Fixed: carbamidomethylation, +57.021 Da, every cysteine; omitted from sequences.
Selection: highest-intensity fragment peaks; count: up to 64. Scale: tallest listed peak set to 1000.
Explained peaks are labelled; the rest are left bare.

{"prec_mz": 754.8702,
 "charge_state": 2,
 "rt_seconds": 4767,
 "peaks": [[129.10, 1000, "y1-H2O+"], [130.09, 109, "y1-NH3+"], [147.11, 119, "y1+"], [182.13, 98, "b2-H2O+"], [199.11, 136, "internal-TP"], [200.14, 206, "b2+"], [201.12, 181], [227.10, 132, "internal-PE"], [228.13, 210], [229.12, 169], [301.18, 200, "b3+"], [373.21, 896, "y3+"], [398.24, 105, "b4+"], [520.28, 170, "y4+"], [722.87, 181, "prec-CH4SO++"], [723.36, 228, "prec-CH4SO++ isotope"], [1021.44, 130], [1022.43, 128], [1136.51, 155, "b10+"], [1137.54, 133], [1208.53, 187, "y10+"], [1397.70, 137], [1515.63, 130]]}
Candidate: KATPEEM[Oxidation]SVFPEK
Assignment confidence: 99%
Modifications: oxidation on M7 | Formula: C66H105N15O23S | Precursor mass error: +2.0 ppm | Matched intensity: 76% | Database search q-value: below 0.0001 | From protein: FAD dependent oxidoreductase domain-containing protein (TRIADDRAFT_64116, B3S2T6) | Residues: 145-157 | Order not shown by the fragments: K1-A2, E5-V9, P11-E12

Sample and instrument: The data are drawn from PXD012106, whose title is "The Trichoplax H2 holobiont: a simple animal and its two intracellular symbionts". The sample is from Trichoplax sp. H2. The sample: material: whole animals. Digestion protease: trypsin. The spectra come from Q Exactive, and fragmentation was by HCD.